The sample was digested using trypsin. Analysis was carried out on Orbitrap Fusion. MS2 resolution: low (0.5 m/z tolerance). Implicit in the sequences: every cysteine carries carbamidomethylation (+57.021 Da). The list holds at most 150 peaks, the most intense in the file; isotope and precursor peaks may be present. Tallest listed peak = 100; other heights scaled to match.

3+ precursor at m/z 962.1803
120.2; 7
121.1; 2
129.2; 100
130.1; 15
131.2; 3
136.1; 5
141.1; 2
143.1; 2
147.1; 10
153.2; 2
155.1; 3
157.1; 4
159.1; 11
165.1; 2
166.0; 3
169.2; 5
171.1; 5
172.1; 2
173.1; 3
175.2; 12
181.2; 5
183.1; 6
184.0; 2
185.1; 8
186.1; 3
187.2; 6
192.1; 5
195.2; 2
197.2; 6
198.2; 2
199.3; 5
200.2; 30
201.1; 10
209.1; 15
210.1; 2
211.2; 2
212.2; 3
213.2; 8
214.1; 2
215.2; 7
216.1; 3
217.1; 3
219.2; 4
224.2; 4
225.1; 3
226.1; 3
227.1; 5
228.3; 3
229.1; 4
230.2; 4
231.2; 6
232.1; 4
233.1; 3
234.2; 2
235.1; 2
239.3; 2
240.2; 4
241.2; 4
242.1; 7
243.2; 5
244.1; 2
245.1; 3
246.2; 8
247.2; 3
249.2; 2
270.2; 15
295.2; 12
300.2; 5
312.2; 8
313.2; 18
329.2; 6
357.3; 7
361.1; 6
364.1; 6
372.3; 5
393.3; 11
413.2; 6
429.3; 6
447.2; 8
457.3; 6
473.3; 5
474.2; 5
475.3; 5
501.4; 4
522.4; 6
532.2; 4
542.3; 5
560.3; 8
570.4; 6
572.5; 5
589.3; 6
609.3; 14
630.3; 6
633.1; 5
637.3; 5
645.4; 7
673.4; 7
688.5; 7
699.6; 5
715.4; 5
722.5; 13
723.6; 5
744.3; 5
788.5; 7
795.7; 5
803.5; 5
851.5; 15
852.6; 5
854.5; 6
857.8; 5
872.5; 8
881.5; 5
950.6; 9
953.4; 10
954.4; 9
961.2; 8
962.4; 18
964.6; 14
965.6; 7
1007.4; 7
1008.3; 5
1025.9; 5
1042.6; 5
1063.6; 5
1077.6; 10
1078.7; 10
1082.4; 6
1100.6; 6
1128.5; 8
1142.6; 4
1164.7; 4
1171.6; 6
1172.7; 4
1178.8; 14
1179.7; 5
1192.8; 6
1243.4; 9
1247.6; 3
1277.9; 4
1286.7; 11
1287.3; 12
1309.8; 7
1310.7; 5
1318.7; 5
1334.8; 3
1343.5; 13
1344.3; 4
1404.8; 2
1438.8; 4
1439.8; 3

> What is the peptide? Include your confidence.
AKLSTEELLDAFKEMTLLELSEFVK, almost certain

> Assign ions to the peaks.
y1 at 147.1, y2 at 246.2, y3 at 393.3, y4 at 522.4, y5 at 609.3, y6 at 722.5, y7 at 851.5, y8 at 964.6, y9 at 1077.6, y10 at 1178.8, y11 at 1309.8, y12 at 1438.8, y16²⁺ at 950.6, y18²⁺ at 1063.6, y21²⁺ at 1243.4, y22²⁺ at 1286.7, y23²⁺ at 1343.5, b2 at 200.2, b3 at 313.2, b5 at 501.4, b6 at 630.3, b8 at 872.5, b10 at 1100.6, b11 at 1171.6, b12 at 1318.7, y1-H2O at 129.2, b2-NH3 at 183.1, b3-H2O at 295.2, y6 13C at 723.6, y7 13C at 852.6, y8 13C at 965.6, b11 13C at 1172.7, y10 13C at 1179.7, y11 13C at 1310.7, y12 13C at 1439.8

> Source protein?
Large ribosomal subunit protein bL12 (rplL, I7G5C1), residues 2 to 26.

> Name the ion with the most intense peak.
The signal at m/z 129.2 corresponds to y1-H2O, namely the last residue (K), charge 1+ after loss of water.